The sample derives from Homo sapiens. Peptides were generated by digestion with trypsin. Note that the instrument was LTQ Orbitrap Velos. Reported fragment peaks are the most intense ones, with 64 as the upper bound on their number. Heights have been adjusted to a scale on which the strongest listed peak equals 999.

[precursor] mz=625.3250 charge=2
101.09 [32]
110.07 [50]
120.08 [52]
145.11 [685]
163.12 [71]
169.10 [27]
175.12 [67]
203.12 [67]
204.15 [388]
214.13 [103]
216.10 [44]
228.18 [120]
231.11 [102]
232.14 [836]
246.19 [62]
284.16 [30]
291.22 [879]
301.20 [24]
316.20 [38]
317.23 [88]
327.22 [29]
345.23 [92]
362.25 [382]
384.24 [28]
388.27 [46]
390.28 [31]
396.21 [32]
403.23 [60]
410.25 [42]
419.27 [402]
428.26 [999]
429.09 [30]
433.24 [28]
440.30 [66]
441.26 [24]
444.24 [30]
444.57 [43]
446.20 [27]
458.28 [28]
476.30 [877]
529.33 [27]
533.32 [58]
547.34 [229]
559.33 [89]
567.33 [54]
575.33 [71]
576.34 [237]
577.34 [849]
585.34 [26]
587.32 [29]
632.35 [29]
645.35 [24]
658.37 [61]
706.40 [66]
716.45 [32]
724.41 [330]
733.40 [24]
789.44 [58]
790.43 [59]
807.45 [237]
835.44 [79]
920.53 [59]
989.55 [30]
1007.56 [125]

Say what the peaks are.
120.08 imm(F) | 145.11 whole tag | 204.15 a1 | 216.10 int. TGG | 232.14 b1 | 291.22 y1 | 317.23 a2 | 327.22 b2-H2O | 345.23 b2 | 362.25 y2 | 419.27 y3 | 428.26 b3-H3PO4 | 458.28 y4-H2O | 476.30 y4 | 559.33 y5-H2O | 575.33 b4-H3PO4 | 576.34 prec-H3PO4++ | 577.34 y5 | 706.40 y6-H2O | 724.41 y6 | 733.40 b6-H3PO4 | 790.43 b7-H3PO4 | 807.45 y7-H3PO4 | 920.53 y8-H3PO4

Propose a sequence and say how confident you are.
- [+144.1021]-SLT[+79.9663]FTGGAK[+144.1021] [near certain]

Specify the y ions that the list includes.
y1, y2, y3, y4, y5 and y6.

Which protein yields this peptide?
Ras association domain-containing protein 8 (RASSF8, Q8NHQ8), residues 129 to 137.

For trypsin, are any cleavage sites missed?
None were missed.

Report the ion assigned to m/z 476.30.
You are looking at y4 at m/z 476.30, which corresponds to the last 4 residues (GGAK), charge 1+.